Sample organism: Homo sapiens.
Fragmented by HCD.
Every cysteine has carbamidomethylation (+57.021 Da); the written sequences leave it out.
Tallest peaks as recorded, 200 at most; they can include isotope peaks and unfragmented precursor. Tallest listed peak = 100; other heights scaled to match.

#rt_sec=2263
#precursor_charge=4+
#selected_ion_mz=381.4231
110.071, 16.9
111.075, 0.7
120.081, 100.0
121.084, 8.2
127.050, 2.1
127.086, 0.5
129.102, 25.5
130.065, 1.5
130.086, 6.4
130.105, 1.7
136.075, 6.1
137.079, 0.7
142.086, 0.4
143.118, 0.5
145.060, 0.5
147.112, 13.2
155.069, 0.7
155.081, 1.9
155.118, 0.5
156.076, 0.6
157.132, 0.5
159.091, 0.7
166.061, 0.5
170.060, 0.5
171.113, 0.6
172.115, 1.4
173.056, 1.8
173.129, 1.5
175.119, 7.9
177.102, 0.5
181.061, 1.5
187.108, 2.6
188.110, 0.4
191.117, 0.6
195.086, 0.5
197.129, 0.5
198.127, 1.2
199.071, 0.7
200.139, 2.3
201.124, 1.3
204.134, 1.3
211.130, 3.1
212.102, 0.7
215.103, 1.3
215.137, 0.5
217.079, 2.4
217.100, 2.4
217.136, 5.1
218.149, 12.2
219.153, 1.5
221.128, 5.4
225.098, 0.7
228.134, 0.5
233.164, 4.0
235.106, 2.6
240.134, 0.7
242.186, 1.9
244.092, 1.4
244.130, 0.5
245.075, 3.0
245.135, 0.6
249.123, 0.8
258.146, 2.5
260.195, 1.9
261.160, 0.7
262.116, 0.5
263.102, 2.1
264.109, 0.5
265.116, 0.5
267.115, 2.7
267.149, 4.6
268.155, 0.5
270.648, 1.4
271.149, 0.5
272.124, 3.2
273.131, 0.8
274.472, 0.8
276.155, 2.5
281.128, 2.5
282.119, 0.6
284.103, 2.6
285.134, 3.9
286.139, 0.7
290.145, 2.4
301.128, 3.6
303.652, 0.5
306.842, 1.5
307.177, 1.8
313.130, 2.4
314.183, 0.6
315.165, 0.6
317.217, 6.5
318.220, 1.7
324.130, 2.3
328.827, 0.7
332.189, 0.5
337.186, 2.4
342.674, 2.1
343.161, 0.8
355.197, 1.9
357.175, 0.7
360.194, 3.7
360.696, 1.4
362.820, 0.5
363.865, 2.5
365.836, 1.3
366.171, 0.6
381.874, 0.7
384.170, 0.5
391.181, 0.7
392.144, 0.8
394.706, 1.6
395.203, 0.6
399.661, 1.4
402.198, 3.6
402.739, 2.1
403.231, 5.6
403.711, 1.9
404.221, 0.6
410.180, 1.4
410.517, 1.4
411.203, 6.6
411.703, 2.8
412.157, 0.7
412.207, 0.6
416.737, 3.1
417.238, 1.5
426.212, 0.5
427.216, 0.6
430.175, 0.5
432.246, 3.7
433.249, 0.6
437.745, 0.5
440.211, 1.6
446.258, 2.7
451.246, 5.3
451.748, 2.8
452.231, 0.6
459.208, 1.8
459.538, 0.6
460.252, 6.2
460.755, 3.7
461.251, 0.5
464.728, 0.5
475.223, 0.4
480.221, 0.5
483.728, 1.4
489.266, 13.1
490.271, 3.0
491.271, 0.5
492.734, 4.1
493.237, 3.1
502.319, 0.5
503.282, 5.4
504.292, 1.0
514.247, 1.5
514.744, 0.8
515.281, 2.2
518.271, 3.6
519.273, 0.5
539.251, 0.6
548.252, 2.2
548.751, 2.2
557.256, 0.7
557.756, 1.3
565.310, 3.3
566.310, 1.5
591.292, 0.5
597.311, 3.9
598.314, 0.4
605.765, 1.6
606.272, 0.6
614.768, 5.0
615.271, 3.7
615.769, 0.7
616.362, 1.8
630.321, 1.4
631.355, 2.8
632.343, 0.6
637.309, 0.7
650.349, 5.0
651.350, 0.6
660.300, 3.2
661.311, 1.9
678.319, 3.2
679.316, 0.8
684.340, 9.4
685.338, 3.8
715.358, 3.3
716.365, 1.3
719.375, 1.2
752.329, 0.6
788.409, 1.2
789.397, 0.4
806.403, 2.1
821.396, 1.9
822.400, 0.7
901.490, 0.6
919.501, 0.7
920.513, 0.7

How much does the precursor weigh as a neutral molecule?
The neutral mass is 1521.663 Da, from (m/z − 1.00728) × 4.

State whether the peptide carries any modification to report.
No modifications to list.

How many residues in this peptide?
Residues: 12.

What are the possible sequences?
FFDEYHSGHIDR (near certain)

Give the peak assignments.
175.119: y1, 290.145: y2, 403.231: y3, 270.648: y4²⁺, 597.311: y5, 684.340: y6, 342.674: y6²⁺, 821.396: y7, 411.203: y7²⁺, 274.472: y7³⁺, 492.734: y8²⁺, 328.827: y8³⁺, 557.256: y9²⁺, 614.768: y10²⁺, 410.180: y10³⁺, 459.208: y11³⁺, 402.198: y7-H2O²⁺, 483.728: y8-H2O²⁺, 548.252: y9-H2O²⁺, 605.765: y10-H2O²⁺, 267.149: a2, 127.050: internal-SG-H2O, 145.060: internal-SG, 195.086: internal-GH, 225.098: internal-HS, 235.106: internal-FD-CO, 245.075: internal-DE, 263.102: internal-FD, 264.109: internal-HSG-H2O, 282.119: internal-HSG, 301.128: internal-YH, 392.144: internal-FDE, 395.203: internal-SGHI, 110.071: immonium H, 120.081: immonium F, 136.075: immonium Y, 111.075: immonium H 13C, 121.084: immonium F 13C, 137.079: immonium Y 13C, 271.149: y4²⁺ 13C, 410.517: y10³⁺ 13C, 411.703: y7²⁺ 13C, 412.207: y7²⁺ 13C2, 459.538: y11³⁺ 13C, 493.237: y8²⁺ 13C, 548.751: y9-H2O²⁺ 13C, 598.314: y5 13C, 606.272: y10-H2O²⁺ 13C, 615.271: y10²⁺ 13C, 615.769: y10²⁺ 13C2, 685.338: y6 13C, 822.400: y7 13C

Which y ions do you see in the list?
y1, y2, y3, y4, y5, y6, y7, y8, y9, y10 and y11.